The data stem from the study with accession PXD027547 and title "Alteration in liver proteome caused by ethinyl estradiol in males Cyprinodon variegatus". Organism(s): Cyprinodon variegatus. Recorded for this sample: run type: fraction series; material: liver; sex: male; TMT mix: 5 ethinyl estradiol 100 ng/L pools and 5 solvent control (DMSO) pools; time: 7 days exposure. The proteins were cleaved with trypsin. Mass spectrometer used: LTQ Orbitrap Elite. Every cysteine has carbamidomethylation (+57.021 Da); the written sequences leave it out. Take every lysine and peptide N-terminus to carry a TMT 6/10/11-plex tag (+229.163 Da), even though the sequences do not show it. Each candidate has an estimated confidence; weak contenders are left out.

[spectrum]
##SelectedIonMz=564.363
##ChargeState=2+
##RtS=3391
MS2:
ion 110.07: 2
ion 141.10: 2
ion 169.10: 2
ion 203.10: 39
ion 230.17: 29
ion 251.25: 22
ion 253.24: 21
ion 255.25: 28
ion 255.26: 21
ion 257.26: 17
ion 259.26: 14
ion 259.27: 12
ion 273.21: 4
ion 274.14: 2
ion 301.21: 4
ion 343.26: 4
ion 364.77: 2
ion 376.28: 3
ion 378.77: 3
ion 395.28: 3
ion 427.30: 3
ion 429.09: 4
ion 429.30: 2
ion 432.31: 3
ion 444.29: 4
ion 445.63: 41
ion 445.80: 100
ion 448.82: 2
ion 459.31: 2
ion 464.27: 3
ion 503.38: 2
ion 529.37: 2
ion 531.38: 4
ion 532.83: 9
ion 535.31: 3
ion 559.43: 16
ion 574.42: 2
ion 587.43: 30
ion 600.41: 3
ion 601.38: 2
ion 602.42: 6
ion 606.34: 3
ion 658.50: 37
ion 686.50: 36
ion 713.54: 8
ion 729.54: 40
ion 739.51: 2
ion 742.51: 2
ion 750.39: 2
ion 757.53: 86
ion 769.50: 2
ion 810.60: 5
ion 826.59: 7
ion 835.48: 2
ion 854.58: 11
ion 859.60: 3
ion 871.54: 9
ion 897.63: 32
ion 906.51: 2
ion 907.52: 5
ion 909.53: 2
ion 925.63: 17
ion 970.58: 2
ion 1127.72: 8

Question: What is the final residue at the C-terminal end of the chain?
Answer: Serine [S].

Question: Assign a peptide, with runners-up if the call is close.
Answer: KVAPAPS, 0.90

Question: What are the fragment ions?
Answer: 203.10 [y2], 274.14 [y3], 587.43 [b1], 686.50 [b2], 757.53 [b3], 854.58 [b4], 925.63 [b5], 559.43 [a1], 658.50 [a2], 729.54 [a3], 826.59 [a4], 897.63 [a5], 1127.72 [prec], 230.17 [tag ion]

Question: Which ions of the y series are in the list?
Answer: y2 and y3.

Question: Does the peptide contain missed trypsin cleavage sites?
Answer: Cleavage did not occur after K1; the total is 1.